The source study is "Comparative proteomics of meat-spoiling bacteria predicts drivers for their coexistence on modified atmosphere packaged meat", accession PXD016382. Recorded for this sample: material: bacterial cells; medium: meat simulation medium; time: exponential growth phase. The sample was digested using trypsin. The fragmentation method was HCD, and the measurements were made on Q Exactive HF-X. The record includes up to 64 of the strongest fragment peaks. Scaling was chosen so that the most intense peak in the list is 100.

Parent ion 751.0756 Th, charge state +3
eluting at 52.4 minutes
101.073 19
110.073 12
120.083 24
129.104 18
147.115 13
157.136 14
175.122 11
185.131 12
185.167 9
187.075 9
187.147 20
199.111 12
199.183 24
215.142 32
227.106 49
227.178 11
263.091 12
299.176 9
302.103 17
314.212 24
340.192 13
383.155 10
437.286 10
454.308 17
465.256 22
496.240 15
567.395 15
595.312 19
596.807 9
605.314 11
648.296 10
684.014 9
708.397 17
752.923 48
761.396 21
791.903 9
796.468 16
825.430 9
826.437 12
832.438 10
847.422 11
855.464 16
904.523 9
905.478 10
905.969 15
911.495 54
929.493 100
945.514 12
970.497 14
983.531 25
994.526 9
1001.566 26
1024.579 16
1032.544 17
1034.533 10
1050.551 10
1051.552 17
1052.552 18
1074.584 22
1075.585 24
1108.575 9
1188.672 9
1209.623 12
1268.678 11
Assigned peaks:
mz,ion
175.122,y1
761.396,y7
832.438,y8
929.493,y9
465.256,y9(2+)
1268.678,y12
383.155,b3
496.240,b4
595.312,b5
708.397,b6
855.464,b7
983.531,b8
1209.623,b10
605.314,b10(2+)
1024.579,y10-18
596.807,b10-17(2+)
340.192,internal PEI
101.073,immonium Q
110.073,immonium H
120.083,immonium F
Candidates, best first:
1. MNHIVLFQPEIPANTGNISR (confidence 0.90)
Chemical formula: C99H159N29O29S | Calculated mass: 2250.1579 Da | Error: +20.9 ppm | Explained intensity: 35% | Bond coverage: 11 of 19 | Protein: Putative tRNA (cytidine(34)-2'-O)-methyltransferase (trmL, A0A1D2K9R3) | Protein positions: 2-21 | Protein's organism: Brochothrix thermosphacta | Observed mass: 2250.205 Da